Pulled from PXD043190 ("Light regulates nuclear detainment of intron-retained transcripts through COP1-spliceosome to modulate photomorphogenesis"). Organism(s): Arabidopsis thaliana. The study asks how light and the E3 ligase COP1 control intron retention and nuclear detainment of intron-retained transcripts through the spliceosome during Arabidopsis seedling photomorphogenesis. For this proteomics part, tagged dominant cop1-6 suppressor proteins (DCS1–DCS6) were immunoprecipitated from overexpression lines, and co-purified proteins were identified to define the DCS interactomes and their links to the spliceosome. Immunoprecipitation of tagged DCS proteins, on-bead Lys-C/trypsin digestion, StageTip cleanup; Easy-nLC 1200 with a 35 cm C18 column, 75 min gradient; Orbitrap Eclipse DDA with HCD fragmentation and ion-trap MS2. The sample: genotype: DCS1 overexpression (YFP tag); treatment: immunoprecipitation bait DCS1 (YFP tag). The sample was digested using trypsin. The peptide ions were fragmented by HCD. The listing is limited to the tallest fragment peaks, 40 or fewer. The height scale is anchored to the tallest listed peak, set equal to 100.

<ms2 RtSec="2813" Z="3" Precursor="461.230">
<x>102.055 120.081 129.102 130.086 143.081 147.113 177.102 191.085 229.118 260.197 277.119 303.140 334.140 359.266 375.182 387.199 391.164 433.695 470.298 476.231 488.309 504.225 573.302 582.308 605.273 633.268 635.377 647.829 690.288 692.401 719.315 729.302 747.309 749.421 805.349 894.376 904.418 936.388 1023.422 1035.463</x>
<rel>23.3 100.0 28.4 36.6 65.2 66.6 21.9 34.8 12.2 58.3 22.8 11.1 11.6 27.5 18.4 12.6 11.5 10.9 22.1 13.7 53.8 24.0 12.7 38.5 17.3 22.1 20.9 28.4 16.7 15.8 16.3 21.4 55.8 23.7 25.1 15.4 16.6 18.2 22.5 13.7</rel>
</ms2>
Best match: SMREEGGFEVIK
Confidence: near certain, 99%
Share of listed intensity explained: 82%
Cleavages seen: 11 of 11
Observed mass: 1380.668 Da
Assigned peaks: 102.055 E immonium, 120.081 F immonium, 129.102 y1-H2O, 130.086 y1-NH3, 147.113 y1, 191.085 a2, 229.118 int. EV, 260.197 y2, 277.119 int. FE, 334.140 int. GFE, 359.266 y3, 375.182 b3, 391.164 int. EGGF, 470.298 y4-H2O, 476.231 a4, 488.309 y4, 504.225 b4, 573.302 y10-H2O 2+, 582.308 y10 2+, 605.273 a5, 633.268 b5, 635.377 y5, 647.829 y11 2+, 690.288 b6, 692.401 y6, 719.315 a7, 729.302 b7-H2O, 747.309 b7, 749.421 y7, 894.376 b8, 1023.422 b9